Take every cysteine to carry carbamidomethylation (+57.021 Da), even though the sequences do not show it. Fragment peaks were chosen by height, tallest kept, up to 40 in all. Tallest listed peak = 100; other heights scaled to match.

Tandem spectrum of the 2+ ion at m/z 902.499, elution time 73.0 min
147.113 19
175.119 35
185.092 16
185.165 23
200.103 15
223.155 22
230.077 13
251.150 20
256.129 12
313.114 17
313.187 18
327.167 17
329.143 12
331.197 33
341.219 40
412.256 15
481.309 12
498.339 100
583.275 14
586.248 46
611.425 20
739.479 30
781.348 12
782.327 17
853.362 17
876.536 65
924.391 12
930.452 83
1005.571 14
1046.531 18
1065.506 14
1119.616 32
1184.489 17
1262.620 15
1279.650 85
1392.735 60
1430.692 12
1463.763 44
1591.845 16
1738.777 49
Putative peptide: LVQALCNEHQIPLIR 0.99
Formula: C79H134N24O22S; Theoretical neutral mass: 1802.9825 Da; Explained intensity: 58%; Cleavages seen: 11 of 14; Observed mass: 1802.983 Da; Residues the ladder does not order: L1-V2, P12-I14
Fragment matches: y1 175.119; a2 185.165; int QA 200.103; int QAL 313.187; b3 341.219; b4 412.256; y4-NH3 481.309; y4 498.339; y5 611.425; y6 739.479; y7 876.536; y8 1005.571; b9 1065.506; y9 1119.616; y10-NH3 1262.620; y10 1279.650; y11 1392.735; y12 1463.763; y13 1591.845

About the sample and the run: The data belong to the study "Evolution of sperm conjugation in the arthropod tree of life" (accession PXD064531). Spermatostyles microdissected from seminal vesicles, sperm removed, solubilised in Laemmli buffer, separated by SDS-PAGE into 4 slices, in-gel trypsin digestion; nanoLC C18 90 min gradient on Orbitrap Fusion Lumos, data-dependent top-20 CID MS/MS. Conditions of this sample: organism: Cuerna striata; material: spermatostyles (pooled from several males); extract: SDS-PAGE gel slice, in-gel tryptic digest; fraction: gel slice 4. The proteins had been digested by trypsin. Instrument: Orbitrap Fusion Lumos.